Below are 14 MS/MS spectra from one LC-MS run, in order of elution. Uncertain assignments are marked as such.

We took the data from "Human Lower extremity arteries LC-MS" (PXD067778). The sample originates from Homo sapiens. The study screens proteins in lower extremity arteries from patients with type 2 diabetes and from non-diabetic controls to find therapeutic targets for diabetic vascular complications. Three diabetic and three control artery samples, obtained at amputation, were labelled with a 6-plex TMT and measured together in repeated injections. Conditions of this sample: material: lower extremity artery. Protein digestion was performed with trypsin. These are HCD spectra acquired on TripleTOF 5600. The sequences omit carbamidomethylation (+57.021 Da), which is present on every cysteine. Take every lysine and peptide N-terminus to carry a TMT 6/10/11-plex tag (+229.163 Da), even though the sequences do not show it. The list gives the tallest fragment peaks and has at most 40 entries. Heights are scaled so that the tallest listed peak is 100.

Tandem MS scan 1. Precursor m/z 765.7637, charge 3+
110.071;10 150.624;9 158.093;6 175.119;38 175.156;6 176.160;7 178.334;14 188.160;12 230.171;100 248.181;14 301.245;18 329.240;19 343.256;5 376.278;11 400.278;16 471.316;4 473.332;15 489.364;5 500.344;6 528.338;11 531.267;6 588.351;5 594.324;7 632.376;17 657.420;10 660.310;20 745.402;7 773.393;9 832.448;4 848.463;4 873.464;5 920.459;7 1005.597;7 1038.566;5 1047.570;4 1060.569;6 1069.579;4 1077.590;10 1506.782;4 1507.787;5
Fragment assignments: {"y1 +R": 175.119, "y6": 632.376, "b1 +V": 329.240, "b2 +A": 400.278, "b3 +Q": 528.338, "y1-NH3": 158.093, "b8-NH3": 1038.566, "a1": 301.245, "a3": 500.344, "cleaved tag": 230.171}
Match: VAQPTITDNKDGTVTVR, carrying a sodium ion in place of a proton (+21.982 Da) at an undetermined site
Conf.: uncertain
Measured neutral mass: 2294.269 Da

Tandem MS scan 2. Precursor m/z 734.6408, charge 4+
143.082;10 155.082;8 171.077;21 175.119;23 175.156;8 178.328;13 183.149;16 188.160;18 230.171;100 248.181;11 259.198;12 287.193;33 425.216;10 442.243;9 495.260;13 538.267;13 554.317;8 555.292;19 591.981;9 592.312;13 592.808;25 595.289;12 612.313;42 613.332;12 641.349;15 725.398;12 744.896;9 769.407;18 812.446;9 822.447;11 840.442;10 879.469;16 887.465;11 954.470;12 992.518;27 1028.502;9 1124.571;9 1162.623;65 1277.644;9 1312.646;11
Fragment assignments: {"y1 +R": 175.119, "y4 +P(ox)GP": 442.243, "y5 +P(ox)": 555.292, "y6 +G": 612.313, "y7 +I": 725.398, "y8 +P": 822.447, "y9 +G": 879.469, "y10 +P(ox)": 992.518, "y13 3+ +SGH": 425.216, "b1 +G": 287.193, "b21 2+": 1162.623, "y5-NH3": 538.267, "y6-NH3": 595.289, "a1": 259.198, "P(ox)G-CO internal": 143.082, "GP internal": 155.082, "P(ox)G internal": 171.077, "PVGPSG internal": 495.260, "cleaved tag": 230.171}
Match: GPVGPSGPPGKDGTSGHP(ox)GPIGP(ox)P(ox)GPR
Conf.: outside chance
Measured neutral mass: 2934.534 Da

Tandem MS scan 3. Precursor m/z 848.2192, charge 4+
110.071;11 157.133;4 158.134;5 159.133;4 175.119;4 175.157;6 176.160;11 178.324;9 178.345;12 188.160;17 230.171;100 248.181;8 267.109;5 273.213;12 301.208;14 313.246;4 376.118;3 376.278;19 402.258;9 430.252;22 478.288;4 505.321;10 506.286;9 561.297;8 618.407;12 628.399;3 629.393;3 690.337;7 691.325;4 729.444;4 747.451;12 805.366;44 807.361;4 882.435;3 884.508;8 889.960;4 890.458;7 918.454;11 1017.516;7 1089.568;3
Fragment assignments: {"y1 +K": 376.278, "y2 +E": 505.321, "y3 +L": 618.407, "y4 +E": 747.451, "y5 +H": 884.508, "b1 +A": 301.208, "b2 +E": 430.252, "b3 +M": 561.297, "b4 +E": 690.337, "b5 +D": 805.366, "b6 +L": 918.454, "b7 +V": 1017.516, "b12 2+": 889.960, "y4-H2O": 729.444, "a1": 273.213, "a2": 402.258, "a6": 890.458, "HE internal": 267.109, "MED internal": 376.118, "VGKN internal": 628.399, "imm(H)": 110.071, "cleaved tag": 230.171}
Match: AEMEDLVSSKDDVGKNVHELEK at M+1
Conf.: secure
Molecular formula: C135[13C]16H250N32[15N]4O48S | Monoisotopic mass: 3387.8367 Da | Share of listed intensity explained: 75% | Protein match: Myosin-11 (MYH11, P35749) | Measured neutral mass: 3388.848 Da (M+1 peak) | Residues the ladder does not order: S8-D12, V13-V17

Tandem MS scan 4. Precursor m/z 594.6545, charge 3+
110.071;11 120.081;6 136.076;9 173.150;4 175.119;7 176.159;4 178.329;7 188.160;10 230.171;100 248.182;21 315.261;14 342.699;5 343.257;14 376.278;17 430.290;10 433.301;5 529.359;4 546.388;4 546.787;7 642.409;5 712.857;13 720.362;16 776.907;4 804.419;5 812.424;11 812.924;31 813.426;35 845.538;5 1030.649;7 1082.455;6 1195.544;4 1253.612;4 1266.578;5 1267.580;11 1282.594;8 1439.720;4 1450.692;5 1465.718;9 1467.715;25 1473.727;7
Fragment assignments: {"y1 +K": 376.278, "y2 +G": 433.301, "y6": 813.426, "y9 +YYN": 1253.612, "y11 +SV": 1439.720, "y11 2+": 720.362, "b1 +I": 343.257, "b2 +S": 430.290, "b3 +V": 529.359, "a1": 315.261, "imm(Y)": 136.076, "cleaved tag": 230.171}
Match: ISVYYNEATGGK + a sodium ion in place of a proton (+21.982 Da) (site open)
Conf.: probable
Protein match: Tubulin beta chain (TUBB, P07437) | Measured neutral mass: 1780.942 Da

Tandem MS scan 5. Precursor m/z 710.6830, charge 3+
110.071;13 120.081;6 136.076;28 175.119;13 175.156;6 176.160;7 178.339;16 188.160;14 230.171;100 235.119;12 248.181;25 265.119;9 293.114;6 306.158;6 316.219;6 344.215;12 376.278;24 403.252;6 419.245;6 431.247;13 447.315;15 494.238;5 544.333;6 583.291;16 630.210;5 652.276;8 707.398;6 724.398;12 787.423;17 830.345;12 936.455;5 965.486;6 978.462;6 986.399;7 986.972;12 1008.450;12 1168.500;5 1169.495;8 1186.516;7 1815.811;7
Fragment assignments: {"y1 +K": 376.278, "y2 +A": 447.315, "y4 +ME": 707.398, "y6 +EE": 965.486, "b1 +N": 344.215, "b2 +S": 431.247, "b3 +L": 544.333, "a1": 316.219, "a2": 403.252, "cleaved tag": 230.171}
Match: NSLQDQLDEEMEAK plus a sodium ion in place of a proton (+21.982 Da), site not determined
Conf.: probable
Protein match: Myosin-11 (MYH11, P35749) | Measured neutral mass: 2129.027 Da

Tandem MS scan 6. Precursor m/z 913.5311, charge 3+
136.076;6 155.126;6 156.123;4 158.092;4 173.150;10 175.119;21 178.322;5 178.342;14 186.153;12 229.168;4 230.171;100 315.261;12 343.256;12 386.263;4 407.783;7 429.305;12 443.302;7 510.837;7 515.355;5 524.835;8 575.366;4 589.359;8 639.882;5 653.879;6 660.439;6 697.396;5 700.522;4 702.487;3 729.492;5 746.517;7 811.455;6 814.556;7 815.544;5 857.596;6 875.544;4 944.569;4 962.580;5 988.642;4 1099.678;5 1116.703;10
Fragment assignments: {"y1 +R": 175.119, "y4 +TLK": 746.517, "y5 +E": 875.544, "y6 +L": 988.642, "y7 +Q": 1116.703, "b1 +I": 343.256, "b2 +K": 700.522, "b3 +N": 814.556, "b3 2+": 407.783, "b4 2+ +A": 443.302, "b5 2+ +Y": 524.835, "b6 2+ +E": 589.359, "b7 2+ +E": 653.879, "b8 2+ +S": 697.396, "b10 2+ +LD": 811.455, "y1-NH3": 158.092, "y2-NH3": 515.355, "y4-NH3": 729.492, "y7-NH3": 1099.678, "a1": 315.261, "imm(Y)": 136.076, "cleaved tag": 230.171}
Match: IKNAYEESLDQLETLKR at M+1
Conf.: secure
Molecular formula: C113[13C]12H208N27[15N]3O37 | Monoisotopic mass: 2736.5630 Da | Share of listed intensity explained: 69% | Measured neutral mass: 2737.571 Da (M+1 peak) | Residues the ladder does not order: L9-D10, T14-K16

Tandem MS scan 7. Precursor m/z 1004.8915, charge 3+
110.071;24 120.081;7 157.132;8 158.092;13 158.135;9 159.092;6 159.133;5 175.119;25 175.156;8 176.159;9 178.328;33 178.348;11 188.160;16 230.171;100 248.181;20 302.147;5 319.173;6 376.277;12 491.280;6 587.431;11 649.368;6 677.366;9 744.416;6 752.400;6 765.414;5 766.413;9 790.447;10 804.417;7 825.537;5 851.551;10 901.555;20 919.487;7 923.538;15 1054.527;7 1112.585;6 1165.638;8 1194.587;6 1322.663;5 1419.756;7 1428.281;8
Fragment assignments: {"y1 +R": 175.119, "y3 +SG": 319.173, "y7": 677.366, "y8 +L": 790.447, "y9 +E": 919.487, "b1 +K": 587.431, "b4 +QAD": 901.555, "b20 2+": 1419.756, "y1-NH3": 158.092, "y3-NH3": 302.147, "cleaved tag": 230.171}
Match: KQADLEKEELAEELASSLSGR and a sodium ion in place of a proton (+21.982 Da), position not fixed by the fragments
Conf.: uncertain
Measured neutral mass: 3011.653 Da

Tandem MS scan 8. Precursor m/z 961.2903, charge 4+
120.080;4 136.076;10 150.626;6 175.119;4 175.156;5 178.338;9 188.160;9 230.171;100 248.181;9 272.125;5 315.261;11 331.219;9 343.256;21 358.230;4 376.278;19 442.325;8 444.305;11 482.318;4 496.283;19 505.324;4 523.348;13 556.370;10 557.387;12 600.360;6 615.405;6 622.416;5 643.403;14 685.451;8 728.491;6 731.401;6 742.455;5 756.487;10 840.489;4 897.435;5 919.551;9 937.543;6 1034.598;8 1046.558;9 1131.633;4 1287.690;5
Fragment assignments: {"y1 +K": 376.278, "y2 +E": 505.324, "y4 2+ +TK": 482.318, "y12 2+": 919.551, "y21 3+": 937.543, "b10": 1287.690, "imm(Y)": 136.076, "cleaved tag": 230.171}
Match: DLSELGSVRTLLQGSGCLAGIYLEDTKEK at M+2
Conf.: uncertain
Other candidates: LVEVNGVSVEGLDPEQVIHILAMSRGTIMFK at M+2, outside chance
Measured neutral mass: 3841.132 Da (M+2 peak)

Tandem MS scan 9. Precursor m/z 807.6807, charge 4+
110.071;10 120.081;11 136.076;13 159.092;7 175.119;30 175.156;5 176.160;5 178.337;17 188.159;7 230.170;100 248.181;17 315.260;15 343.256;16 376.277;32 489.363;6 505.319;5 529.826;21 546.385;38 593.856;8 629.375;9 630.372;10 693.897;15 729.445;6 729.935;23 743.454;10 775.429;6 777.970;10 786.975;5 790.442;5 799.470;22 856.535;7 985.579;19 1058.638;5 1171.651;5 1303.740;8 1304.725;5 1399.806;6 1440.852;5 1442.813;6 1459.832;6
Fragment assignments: {"y1 +K": 376.277, "b1 +I": 343.256, "b5": 1058.638, "b5 2+": 529.826, "b7 2+ +AG": 593.856, "b8 2+ +A": 629.375, "b9 2+ +E": 693.897, "b10 2+ +Y": 775.429, "a1": 315.260, "imm(F)": 120.081, "imm(Y)": 136.076, "imm(W)": 159.092, "cleaved tag": 230.170}
Match: IKWGDAGAEYVVESTGVFTTMEK plus a sodium ion in place of a proton (+21.982 Da), site not determined
Conf.: uncertain
Measured neutral mass: 3226.694 Da

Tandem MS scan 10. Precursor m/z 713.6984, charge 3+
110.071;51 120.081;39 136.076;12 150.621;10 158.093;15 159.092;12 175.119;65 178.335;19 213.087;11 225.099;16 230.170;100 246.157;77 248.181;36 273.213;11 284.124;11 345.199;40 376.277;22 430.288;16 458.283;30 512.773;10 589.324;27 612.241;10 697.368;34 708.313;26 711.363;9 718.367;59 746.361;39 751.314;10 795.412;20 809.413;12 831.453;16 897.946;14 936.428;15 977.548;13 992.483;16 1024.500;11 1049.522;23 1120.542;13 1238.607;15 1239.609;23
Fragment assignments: {"y1 +R": 175.119, "y2 +A": 246.157, "y6": 746.361, "y12 2+": 711.363, "y15 2+ +LME": 897.946, "b1 +D": 345.199, "b2 +L": 458.283, "b3 +M": 589.324, "b4 +E": 718.367, "b5 +L": 831.453, "b12 2+": 809.413, "y1-NH3": 158.093, "a2": 430.288, "SH internal": 225.099, "imm(H)": 110.071, "imm(F)": 120.081, "cleaved tag": 230.170}
Match: DLMELQALIDSHFEAR with a sodium ion in place of a proton (+21.982 Da) (unlocalised)
Conf.: probable
Protein match: Troponin T, fast skeletal muscle (TNNT3, P45378) | Measured neutral mass: 2138.073 Da

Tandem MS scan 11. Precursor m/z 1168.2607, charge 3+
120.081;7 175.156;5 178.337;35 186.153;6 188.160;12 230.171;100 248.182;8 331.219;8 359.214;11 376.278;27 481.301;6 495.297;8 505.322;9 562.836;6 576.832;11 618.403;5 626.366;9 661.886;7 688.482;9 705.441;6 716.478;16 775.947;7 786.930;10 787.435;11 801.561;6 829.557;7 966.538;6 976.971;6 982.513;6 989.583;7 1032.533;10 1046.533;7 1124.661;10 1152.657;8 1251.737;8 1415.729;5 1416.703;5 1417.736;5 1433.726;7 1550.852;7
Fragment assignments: {"y1 +K": 376.278, "y2 +E": 505.322, "y3 +L": 618.403, "y4 +S": 705.441, "y7 +SSS": 966.538, "y16 2+": 976.971, "b1 +E": 359.214, "b2 +K": 716.478, "b3 +L": 829.557, "b4 +C": 989.583, "b4 2+": 495.297, "b5 +Y": 1152.657, "b5 2+": 576.832, "b6 +V": 1251.737, "b6 2+": 626.366, "b7 2+ +A": 661.886, "b9 +LD": 1550.852, "b9 2+": 775.947, "b13 2+": 1046.533, "a1": 331.219, "a2": 688.482, "a3": 801.561, "a5": 1124.661, "imm(F)": 120.081, "cleaved tag": 230.171}
Match: EKLCYVALDFENEMATAASSSSLEK plus a sodium ion in place of a proton (+21.982 Da), site not determined
Conf.: probable
Measured neutral mass: 3501.760 Da

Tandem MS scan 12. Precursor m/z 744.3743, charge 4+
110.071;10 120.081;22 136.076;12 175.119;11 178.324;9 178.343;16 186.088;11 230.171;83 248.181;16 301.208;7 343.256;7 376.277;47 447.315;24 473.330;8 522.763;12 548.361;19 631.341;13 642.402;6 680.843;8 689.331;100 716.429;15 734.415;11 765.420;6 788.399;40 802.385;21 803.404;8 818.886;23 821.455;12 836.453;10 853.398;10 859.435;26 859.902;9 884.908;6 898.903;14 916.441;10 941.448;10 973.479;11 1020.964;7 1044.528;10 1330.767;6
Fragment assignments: no ion series assigned
Match: unassigned
Measured neutral mass: 2973.468 Da

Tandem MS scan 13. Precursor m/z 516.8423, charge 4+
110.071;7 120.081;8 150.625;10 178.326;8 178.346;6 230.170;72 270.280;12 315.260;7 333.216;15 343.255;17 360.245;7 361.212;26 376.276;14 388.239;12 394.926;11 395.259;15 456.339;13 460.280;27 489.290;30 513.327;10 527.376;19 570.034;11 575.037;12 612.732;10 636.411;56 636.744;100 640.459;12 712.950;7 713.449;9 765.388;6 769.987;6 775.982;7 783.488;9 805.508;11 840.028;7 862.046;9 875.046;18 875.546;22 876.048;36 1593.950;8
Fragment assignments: {"y1 +K": 376.276, "y8 2+": 712.950, "y9 3+ +L": 513.327, "b1 +L": 343.255, "b2 +I": 456.339, "b3 +A": 527.376, "b4 +L": 640.459, "a1": 315.260, "cleaved tag": 230.170, "y8 2+ M+1": 713.449}
Match: LIALLEVLSQKK plus a sodium ion in place of a proton (+21.982 Da), site not determined
Conf.: uncertain
Measured neutral mass: 2063.340 Da

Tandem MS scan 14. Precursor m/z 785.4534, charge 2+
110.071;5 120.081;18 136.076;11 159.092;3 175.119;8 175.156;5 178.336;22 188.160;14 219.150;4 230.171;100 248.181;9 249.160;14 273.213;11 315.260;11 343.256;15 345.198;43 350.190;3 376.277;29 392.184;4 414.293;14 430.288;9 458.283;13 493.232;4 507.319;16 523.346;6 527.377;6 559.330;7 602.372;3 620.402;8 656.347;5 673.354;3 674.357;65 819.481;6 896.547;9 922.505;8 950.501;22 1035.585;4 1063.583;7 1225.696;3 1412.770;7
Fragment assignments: {"y3 +MKI": 620.402, "y5 +YL": 896.547, "y8 +LTD": 1225.696, "b1 +D": 345.198, "b2 +L": 458.283, "b3 +T": 559.330, "b4 +D": 674.357, "b6 +YL": 950.501, "b4-H2O": 656.347, "a2": 430.288, "a6": 922.505, "DYL internal": 392.184, "LTDY internal": 493.232, "imm(Y)": 136.076, "cleaved tag": 230.171}
Match: DLTDYLMKI
Conf.: secure
Molecular formula: C66[13C]8H122N12[15N]2O20S | Monoisotopic mass: 1568.8890 Da | Mass error: +2.1 ppm | Share of listed intensity explained: 56% | Measured neutral mass: 1568.892 Da | Residues the ladder does not order: Y5-L6, M7-I9